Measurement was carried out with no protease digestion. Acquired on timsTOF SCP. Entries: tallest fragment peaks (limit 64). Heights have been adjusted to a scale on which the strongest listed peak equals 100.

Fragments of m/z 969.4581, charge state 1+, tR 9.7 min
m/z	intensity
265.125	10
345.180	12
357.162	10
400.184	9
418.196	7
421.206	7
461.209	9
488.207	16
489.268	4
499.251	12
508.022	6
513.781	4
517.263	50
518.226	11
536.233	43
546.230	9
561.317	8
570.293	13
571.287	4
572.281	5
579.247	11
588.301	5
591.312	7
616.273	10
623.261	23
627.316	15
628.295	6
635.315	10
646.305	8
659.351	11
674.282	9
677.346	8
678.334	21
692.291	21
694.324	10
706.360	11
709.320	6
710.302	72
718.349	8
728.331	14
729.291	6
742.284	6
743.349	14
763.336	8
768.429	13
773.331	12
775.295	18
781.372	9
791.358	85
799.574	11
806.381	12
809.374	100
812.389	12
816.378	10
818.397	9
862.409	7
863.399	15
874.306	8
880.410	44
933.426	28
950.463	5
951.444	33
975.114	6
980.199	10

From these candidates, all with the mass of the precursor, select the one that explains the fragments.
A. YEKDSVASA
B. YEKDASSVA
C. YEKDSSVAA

C
How many b and y ions match? 6 for A, 6 for B and 8 for C.

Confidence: 99%
Explained peaks: a2 = 265.125, internal SSVA = 345.180, internal KDSS = 418.196, b3 = 421.206, b4-H2O = 518.226, b4 = 536.233, b5 = 623.261, y7-H2O = 659.351, y7 = 677.346, b6-H2O = 692.291, b6 = 710.302, a7 = 781.372, b7-H2O = 791.358, y8 = 806.381, b7 = 809.374, b8-H2O = 862.409, b8-NH3 = 863.399, b8 = 880.410, p-H2O = 951.444